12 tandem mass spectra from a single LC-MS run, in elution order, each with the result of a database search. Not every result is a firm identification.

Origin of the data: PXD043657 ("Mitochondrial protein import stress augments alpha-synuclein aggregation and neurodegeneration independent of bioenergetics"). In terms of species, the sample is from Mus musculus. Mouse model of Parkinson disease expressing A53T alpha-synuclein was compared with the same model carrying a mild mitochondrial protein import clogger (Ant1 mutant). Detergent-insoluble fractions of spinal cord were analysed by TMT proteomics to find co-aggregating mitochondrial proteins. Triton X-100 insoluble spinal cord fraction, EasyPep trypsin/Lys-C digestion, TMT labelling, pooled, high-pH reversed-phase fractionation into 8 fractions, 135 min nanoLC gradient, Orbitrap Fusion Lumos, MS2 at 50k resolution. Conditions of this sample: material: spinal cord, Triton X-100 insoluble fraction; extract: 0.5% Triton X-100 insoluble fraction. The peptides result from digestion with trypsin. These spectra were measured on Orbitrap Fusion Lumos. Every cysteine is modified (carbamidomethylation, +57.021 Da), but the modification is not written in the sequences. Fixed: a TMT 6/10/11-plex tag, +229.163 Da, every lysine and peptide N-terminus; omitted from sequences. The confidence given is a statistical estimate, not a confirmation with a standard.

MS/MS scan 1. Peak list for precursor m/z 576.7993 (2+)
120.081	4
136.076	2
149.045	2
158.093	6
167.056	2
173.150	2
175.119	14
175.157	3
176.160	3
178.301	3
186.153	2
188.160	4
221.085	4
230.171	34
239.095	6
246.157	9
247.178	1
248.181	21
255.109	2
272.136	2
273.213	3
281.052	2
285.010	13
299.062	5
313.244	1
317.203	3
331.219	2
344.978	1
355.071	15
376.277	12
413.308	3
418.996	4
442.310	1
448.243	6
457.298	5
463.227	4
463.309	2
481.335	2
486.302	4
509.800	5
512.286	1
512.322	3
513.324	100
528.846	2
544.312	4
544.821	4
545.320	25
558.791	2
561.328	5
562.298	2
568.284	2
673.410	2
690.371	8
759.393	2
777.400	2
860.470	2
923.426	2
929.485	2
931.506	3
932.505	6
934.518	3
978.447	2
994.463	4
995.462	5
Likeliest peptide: SMLESSNR
Confidence: 0.90
Error: +2.8 ppm
Explained intensity: 21%
Annotated peaks: 158.09 -> y1-NH3+, 175.12 -> y1+, 230.17 -> tag ion, 272.14 -> y2-NH3+, 317.20 -> b1+, 448.24 -> b2+, 463.23 -> y4+, 561.33 -> b3+, 568.28 -> parent-NH3++, 690.37 -> b4+, 759.39 -> b5-H2O+, 777.40 -> b5+

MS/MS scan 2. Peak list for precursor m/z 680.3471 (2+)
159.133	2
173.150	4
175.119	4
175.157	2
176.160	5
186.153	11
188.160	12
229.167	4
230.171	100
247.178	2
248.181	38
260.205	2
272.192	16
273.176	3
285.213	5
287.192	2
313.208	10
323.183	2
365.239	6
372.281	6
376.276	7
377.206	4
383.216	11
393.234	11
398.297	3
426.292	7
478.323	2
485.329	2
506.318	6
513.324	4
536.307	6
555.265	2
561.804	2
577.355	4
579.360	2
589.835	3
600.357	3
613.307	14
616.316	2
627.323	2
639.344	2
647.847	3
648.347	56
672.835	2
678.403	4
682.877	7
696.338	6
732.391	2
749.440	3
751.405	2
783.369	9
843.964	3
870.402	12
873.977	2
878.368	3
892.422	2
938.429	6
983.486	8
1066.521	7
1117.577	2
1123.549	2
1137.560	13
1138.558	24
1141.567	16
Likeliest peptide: M[Oxidation]LSSCCK
Confidence: 0.90
Error: +2.5 ppm
Explained intensity: 42%
Protein match: Syntaxin-binding protein 1 (Stxbp1, O08599)
Annotated peaks: 230.17 -> tag ion, 376.28 -> y1+, 377.21 -> b1+, 426.29 -> b2-CH4SO+, 513.32 -> b3-CH4SO+, 536.31 -> y2+, 600.36 -> b4-CH4SO+, 648.35 -> parent-CH4SO++, 696.34 -> y3+, 783.37 -> y4+, 870.40 -> y5+, 983.49 -> y6+

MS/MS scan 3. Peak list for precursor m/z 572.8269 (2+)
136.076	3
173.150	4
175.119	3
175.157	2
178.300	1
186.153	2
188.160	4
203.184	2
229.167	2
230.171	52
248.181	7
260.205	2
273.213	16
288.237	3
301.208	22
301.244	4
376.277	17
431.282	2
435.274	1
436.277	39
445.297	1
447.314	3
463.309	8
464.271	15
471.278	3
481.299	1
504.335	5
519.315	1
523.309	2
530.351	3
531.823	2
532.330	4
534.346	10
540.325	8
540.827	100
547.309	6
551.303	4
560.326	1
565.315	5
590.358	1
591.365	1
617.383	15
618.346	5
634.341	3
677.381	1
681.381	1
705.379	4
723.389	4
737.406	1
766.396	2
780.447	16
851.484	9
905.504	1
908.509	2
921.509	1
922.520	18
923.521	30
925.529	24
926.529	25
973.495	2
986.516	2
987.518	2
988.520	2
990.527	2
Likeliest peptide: YAM[Oxidation]VLFR
Confidence: 0.90
Error: +6.9 ppm
Explained intensity: 45%
Annotated peaks: 136.08 -> immonium Y, 175.12 -> y1+, 230.17 -> tag ion, 435.27 -> y3+, 436.28 -> a2+, 464.27 -> b2+, 534.35 -> y4+, 540.83 -> parent-CH4SO++, 547.31 -> b3-CH4SO+, 617.38 -> y5-CH4SO+, 681.38 -> y5+

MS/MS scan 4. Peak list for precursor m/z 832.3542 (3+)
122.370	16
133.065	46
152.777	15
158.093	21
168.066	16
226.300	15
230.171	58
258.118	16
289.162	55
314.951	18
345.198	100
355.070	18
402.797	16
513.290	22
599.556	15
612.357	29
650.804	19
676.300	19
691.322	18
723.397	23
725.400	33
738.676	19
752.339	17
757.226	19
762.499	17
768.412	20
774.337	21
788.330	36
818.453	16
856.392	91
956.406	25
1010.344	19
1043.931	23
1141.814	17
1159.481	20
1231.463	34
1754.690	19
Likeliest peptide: DPAVCRPCDCDPM[Oxidation]GSQDGGR
Confidence: 0.90
Error: +4.5 ppm
Explained intensity: 47%
Protein match: Laminin subunit beta-2 (Lamb2, Q61292)
Annotated peaks: 158.09 -> y1-NH3+, 230.17 -> tag ion, 258.12 -> y5-NH3++, 289.16 -> y3+, 345.20 -> b1+, 513.29 -> b3+, 612.36 -> b4+, 650.80 -> b9++, 676.30 -> y7+, 788.33 -> b11++, 856.39 -> y9-CH4SO+

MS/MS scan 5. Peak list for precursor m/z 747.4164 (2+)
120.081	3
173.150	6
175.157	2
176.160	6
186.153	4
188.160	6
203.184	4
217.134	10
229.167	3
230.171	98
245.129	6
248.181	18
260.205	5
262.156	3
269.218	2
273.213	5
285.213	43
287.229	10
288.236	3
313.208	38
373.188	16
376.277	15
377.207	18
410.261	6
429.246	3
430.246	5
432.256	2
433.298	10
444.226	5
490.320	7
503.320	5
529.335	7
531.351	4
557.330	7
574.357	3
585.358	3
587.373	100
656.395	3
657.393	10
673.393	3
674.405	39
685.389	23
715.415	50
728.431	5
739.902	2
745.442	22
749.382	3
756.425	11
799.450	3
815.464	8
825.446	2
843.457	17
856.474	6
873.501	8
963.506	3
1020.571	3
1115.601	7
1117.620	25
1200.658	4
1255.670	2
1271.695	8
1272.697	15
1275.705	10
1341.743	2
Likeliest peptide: M[Oxidation]PFQASPGGK
Confidence: 0.99
Error: +4.6 ppm
Explained intensity: 63%
Protein match: Methyl-CpG-binding protein 2 (Mecp2, Q9Z2D6)
Annotated peaks: 120.08 -> immonium F, 230.17 -> tag ion, 373.19 -> int PFQ, 376.28 -> y1+, 377.21 -> b1+, 410.26 -> b2-CH4SO+, 433.30 -> y2+, 444.23 -> int PFQA, 490.32 -> y3+, 557.33 -> b3-CH4SO+, 587.37 -> y4+, 656.40 -> y5-H2O+, 674.41 -> y5+, 685.39 -> b4-CH4SO+, 715.42 -> parent-CH4SO++, 745.44 -> y6+, 749.38 -> b4+, 756.43 -> b5-CH4SO+, 843.46 -> b6-CH4SO+, 856.47 -> y7-NH3+, 873.50 -> y7+, 1020.57 -> y8+, 1117.62 -> y9+

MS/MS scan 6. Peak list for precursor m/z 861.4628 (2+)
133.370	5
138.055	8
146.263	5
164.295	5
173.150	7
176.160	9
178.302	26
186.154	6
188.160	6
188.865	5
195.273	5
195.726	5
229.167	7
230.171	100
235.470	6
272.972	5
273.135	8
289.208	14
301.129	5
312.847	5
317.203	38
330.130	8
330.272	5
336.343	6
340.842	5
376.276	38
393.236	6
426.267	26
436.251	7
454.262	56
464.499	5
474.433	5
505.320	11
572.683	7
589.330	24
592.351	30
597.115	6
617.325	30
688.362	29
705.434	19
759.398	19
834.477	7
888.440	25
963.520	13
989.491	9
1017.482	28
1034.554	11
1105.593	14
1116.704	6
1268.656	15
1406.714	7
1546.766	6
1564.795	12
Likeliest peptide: SHYAAEEISEK
Confidence: 0.99
Error: +4.2 ppm
Explained intensity: 75%
Protein match: Spectrin beta chain (Sptbn2, Q68FG2)
Annotated peaks: 230.17 -> tag ion, 273.14 -> int HY-CO, 289.21 -> a1+, 301.13 -> int HY, 317.20 -> b1+, 330.13 -> int AEE, 376.28 -> y1+, 426.27 -> a2+, 436.25 -> b2-H2O+, 454.26 -> b2+, 505.32 -> y2+, 589.33 -> a3+, 592.35 -> y3+, 617.33 -> b3+, 688.36 -> b4+, 705.43 -> y4+, 759.40 -> b5+, 834.48 -> y5+, 888.44 -> b6+, 963.52 -> y6+, 989.49 -> a7+, 1017.48 -> b7+, 1034.55 -> y7+, 1105.59 -> y8+, 1268.66 -> y9+

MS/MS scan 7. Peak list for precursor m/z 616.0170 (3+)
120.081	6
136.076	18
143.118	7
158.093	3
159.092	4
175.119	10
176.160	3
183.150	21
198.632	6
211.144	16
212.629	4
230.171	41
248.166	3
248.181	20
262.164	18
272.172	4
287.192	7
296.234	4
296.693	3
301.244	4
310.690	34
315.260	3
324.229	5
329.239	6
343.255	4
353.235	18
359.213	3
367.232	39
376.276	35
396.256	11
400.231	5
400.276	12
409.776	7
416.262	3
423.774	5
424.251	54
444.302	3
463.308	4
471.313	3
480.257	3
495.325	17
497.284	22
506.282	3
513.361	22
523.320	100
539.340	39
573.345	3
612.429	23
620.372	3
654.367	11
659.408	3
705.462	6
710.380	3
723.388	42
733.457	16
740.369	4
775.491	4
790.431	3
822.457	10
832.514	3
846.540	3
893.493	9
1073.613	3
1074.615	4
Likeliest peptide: TAAFLLPILAHM[Oxidation]M[Oxidation]R
Confidence: 0.45
Runners-up: other - 0.55
Annotated peaks: 120.08 -> immonium F, 158.09 -> y1-NH3+, 175.12 -> y1+, 230.17 -> tag ion, 620.37 -> b4+, 733.46 -> b5+, 846.54 -> b6+

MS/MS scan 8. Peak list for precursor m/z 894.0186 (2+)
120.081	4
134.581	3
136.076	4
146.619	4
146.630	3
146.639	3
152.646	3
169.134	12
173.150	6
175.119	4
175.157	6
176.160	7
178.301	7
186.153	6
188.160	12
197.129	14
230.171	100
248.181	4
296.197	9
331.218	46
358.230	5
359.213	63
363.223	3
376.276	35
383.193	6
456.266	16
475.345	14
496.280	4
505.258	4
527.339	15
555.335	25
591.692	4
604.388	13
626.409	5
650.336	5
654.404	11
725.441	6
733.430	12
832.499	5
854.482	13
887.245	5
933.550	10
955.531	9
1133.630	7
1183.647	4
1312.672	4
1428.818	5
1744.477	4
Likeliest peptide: EPVVAETVEEVK
Confidence: 0.99
Error: +5.4 ppm
Explained intensity: 80%
Protein match: Large ribosomal subunit protein mL50 (Mrpl50, Q8VDT9)
Annotated peaks: 169.13 -> int PV-CO, 197.13 -> int PV, 230.17 -> tag ion, 296.20 -> int PVV, 331.22 -> a1+, 359.21 -> b1+, 376.28 -> y1+, 456.27 -> b2+, 475.35 -> y2+, 496.28 -> int PVVAE, 527.34 -> a3+, 555.34 -> b3+, 604.39 -> y3+, 626.41 -> a4+, 654.40 -> b4+, 725.44 -> b5+, 733.43 -> y4+, 832.50 -> y5+, 854.48 -> b6+, 933.55 -> y6+, 955.53 -> b7+, 1133.63 -> y8+, 1183.65 -> b9+, 1428.82 -> y11+

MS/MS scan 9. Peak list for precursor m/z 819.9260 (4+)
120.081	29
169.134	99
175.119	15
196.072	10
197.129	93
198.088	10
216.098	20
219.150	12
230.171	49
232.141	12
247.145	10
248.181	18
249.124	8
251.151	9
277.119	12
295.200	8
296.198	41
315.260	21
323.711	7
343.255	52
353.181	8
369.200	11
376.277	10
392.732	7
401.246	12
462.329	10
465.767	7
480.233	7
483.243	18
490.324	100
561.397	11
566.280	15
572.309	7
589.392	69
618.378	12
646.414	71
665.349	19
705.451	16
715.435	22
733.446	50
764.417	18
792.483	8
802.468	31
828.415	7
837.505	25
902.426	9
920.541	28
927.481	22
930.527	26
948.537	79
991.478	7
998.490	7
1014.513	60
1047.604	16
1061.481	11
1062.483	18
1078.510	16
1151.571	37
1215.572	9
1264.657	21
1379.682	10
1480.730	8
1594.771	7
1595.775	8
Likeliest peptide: IFVGSSQVPVVFENTDLHSYVVM[Oxidation]NHGR
Confidence: 0.99
Error: +4.5 ppm
Explained intensity: 88%
Protein match: Nidogen-1 (Nid1, P10493)
Annotated peaks: 120.08 -> immonium F, 169.13 -> int VP-CO, 175.12 -> y1+, 197.13 -> int VP, 198.09 -> int SQ-H2O, 216.10 -> int SQ, 219.15 -> int FV-CO, 230.17 -> tag ion, 232.14 -> y2+, 247.15 -> int FV, 249.12 -> int FE-CO, 251.15 -> int LH, 277.12 -> int FE, 296.20 -> int VPV, 315.26 -> a1+, 343.26 -> b1+, 369.20 -> y3+, 462.33 -> a2+, 483.24 -> y4+, 490.32 -> b2+, 561.40 -> a3+, 566.28 -> y5-CH4SO+, 572.31 -> int PVVFE, 589.39 -> b3+, 646.41 -> b4+, 665.35 -> y6-CH4SO+, 705.45 -> a5+, 715.44 -> b5-H2O+, 733.45 -> b5+, 764.42 -> y7-CH4SO+, 802.47 -> b6-H2O+, 828.42 -> y7+, 920.54 -> a7+, 927.48 -> y8-CH4SO+, 930.53 -> b7-H2O+, 948.54 -> b7+, 991.48 -> y8+, 1014.51 -> y9-CH4SO+, 1047.60 -> b8+, 1061.48 -> y9-NH3+, 1078.51 -> y9+, 1151.57 -> y10-CH4SO+, 1215.57 -> y10+, 1264.66 -> y11-CH4SO+, 1379.68 -> y12-CH4SO+, 1480.73 -> y13-CH4SO+, 1594.77 -> y14-CH4SO+, 1595.78 -> y14-CH4SO+ isotope

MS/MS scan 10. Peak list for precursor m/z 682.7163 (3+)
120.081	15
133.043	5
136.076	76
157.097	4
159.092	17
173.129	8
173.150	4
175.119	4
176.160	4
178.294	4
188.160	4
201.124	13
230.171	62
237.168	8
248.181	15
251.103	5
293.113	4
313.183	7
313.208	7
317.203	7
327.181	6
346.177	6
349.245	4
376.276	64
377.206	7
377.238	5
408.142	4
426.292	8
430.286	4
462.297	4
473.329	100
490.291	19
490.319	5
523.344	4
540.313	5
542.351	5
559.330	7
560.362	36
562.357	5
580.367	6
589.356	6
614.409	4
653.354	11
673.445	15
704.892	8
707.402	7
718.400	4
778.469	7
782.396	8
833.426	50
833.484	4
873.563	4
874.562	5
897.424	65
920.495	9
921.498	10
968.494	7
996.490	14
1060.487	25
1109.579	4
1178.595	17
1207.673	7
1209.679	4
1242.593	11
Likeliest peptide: M[Oxidation]IYEDYISILSPK
Confidence: 0.99
Error: +5.4 ppm
Explained intensity: 72%
Protein match: Regulator of G-protein signaling 17 (Rgs17, Q9QZB0)
Annotated peaks: 136.08 -> immonium Y, 173.13 -> int IS-CO, 201.12 -> int IS, 230.17 -> tag ion, 237.17 -> y2++, 293.11 -> int YE, 376.28 -> y1+, 377.21 -> b1+, 408.14 -> int YED, 426.29 -> b2-CH4SO+, 462.30 -> a2+, 473.33 -> y2+, 490.29 -> b2+, 542.35 -> y3-H2O+, 560.36 -> y3+, 589.36 -> b3-CH4SO+, 653.35 -> b3+, 673.45 -> y4+, 718.40 -> b4-CH4SO+, 782.40 -> b4+, 833.43 -> b5-CH4SO+, 873.56 -> y6+, 897.42 -> b5+, 996.49 -> b6-CH4SO+, 1060.49 -> b6+, 1109.58 -> b7-CH4SO+, 1242.59 -> b8-H2O+

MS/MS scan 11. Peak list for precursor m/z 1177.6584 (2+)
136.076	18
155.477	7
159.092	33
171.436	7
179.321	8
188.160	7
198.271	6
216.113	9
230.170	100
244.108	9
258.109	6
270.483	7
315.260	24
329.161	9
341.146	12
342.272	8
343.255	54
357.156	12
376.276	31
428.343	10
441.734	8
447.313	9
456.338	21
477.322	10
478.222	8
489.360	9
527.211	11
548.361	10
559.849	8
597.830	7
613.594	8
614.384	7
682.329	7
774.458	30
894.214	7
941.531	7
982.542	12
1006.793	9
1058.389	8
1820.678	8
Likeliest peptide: IIPGADADVVVWDPEATK
Confidence: 0.90
Error: +3.7 ppm
Explained intensity: 63%
Protein match: Dihydropyrimidinase-related protein 5 (Dpysl5, Q9EQF6)
Annotated peaks: 159.09 -> immonium W, 230.17 -> tag ion, 258.11 -> int ADA, 315.26 -> a1+, 341.15 -> int PGAD, 343.26 -> b1+, 376.28 -> y1+, 428.34 -> a2+, 456.34 -> b2+, 477.32 -> y2+, 527.21 -> int PGADAD, 548.36 -> y3+, 774.46 -> y5+, 982.54 -> b8+

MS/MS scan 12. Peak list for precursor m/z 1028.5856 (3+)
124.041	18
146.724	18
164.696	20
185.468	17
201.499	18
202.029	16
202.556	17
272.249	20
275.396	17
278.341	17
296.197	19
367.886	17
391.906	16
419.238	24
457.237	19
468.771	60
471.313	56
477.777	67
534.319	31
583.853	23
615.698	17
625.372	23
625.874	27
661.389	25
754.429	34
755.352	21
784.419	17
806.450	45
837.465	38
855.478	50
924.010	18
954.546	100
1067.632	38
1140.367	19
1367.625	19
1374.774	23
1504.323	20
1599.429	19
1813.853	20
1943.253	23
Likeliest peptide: IQPGETVLVTAAAGATGLAVIDVATNVFR
Confidence: 0.90
Error: +3.9 ppm
Explained intensity: 35%
Protein match: Quinone oxidoreductase-like protein 2 (Cryzl2, Q3UNZ8)
Annotated peaks: 471.31 -> b2+, 754.43 -> b5+, 806.45 -> y7+, 837.47 -> b6-H2O+, 855.48 -> b6+, 954.55 -> b7+, 1067.63 -> b8+, 1374.77 -> y13+